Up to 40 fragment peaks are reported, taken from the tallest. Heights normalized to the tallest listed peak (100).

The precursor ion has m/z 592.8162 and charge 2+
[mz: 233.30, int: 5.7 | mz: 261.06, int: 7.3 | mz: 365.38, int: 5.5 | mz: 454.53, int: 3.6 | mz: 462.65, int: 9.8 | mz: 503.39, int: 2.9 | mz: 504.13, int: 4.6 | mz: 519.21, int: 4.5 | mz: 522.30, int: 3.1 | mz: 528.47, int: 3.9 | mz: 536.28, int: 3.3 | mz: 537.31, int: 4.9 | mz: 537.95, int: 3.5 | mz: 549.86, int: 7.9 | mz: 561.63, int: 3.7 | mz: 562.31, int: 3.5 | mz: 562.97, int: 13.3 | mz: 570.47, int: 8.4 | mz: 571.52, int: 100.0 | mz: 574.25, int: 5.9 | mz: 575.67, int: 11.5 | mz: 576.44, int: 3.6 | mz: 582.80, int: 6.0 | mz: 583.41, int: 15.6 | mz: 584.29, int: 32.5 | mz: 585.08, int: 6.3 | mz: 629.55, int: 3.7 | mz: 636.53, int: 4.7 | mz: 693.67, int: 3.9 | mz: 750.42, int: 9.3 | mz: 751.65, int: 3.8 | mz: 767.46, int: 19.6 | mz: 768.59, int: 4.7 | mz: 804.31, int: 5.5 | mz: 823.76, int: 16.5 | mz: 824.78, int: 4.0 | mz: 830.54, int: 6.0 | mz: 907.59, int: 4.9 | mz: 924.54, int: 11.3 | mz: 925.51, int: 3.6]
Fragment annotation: -
Proposed peptide: unassigned
Observed mass: 1183.618 Da

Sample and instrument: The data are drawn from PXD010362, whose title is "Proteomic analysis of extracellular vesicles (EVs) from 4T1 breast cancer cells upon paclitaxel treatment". Sample from Mus musculus. Conditions of this sample: strain: 4T1; material: extracellular vesicles; treatment: paclitaxel; time: 72 h; medium: EV-depleted medium with 5% FBS. Source instrument: LTQ Orbitrap Elite. The fragment scans are low resolution (about ±0.5 m/z).